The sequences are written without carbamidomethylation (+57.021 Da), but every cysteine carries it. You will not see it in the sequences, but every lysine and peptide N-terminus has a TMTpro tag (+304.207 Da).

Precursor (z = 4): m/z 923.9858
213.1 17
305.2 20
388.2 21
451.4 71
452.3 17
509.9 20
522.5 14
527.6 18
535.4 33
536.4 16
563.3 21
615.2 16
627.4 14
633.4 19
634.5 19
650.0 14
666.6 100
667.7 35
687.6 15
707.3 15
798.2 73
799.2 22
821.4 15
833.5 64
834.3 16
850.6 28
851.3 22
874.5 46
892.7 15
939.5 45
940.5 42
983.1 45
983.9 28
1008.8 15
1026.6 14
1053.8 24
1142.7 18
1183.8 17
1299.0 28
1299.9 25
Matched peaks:
451.4	y(1) +K
1053.8	y(4) +GIK
527.6	y(4) 2+
563.3	y(5) 2+ +A
798.2	y(9) 2+
833.5	y(10) 2+ +A
939.5	y(12) 2+ +PD
983.1	y(13) 2+ +S
535.4	b(2) +MV
666.6	b(3) +M
850.6	b(5) +PS
1183.8	b(7) +WF
1299.0	b(8) +D
650.0	b(8) 2+ or y(13)-H2O 3+
452.3	y(1) isotope
536.4	b(2) isotope
667.7	b(3) isotope
1299.9	b(8) isotope
Interpretation: MVMPSWFDLM[Oxidation]GLSPDAPEDEAGIKK, confident
Modified residues: oxidation on M10
Calculated mass: 3691.9121 Da
Precursor mass error: +0.5 ppm
Share of listed intensity explained: 60%
Source protein: Acyl-protein thioesterase 2 (Lypla2, Q9WTL7)
Organism: Mus musculus
Stretches of unproven order: M1-V2, P4-S5, W6-F7, L9-L12, P14-D15, P17-E20, G22-K24

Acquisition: Taxonomy: Mus musculus. Digestion enzyme: trypsin. Mass spectrometer: Orbitrap Eclipse. Fragmentation method: HCD. Fragments were measured at unit resolution, so match them within 0.5 m/z.